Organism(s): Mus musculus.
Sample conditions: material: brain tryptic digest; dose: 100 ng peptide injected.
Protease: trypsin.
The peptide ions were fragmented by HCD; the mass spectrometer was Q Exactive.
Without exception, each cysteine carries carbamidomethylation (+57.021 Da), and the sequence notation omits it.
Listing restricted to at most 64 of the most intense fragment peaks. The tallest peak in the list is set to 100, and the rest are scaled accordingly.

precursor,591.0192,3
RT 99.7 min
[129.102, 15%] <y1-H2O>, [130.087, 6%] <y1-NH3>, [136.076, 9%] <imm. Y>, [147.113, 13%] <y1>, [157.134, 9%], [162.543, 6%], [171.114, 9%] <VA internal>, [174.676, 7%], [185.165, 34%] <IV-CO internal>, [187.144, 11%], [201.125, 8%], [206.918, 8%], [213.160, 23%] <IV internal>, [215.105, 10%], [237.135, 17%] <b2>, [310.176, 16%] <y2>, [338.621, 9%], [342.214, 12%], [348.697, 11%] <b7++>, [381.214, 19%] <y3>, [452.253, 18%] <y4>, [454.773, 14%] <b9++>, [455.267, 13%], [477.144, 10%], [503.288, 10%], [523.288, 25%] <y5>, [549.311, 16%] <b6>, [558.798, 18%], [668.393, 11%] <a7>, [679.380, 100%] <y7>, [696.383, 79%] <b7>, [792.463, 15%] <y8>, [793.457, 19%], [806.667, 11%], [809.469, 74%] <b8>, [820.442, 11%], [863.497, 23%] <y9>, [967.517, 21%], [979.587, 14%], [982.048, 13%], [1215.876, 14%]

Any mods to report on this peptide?
No modifications to list.

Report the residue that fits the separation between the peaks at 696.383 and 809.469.
gap=113.086; residue=leucine or isoleucine (L/I); residue mass=113.084

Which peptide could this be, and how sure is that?
VHIAGAFIVALGVAAAYK
How sure: firm
Not ruled out: none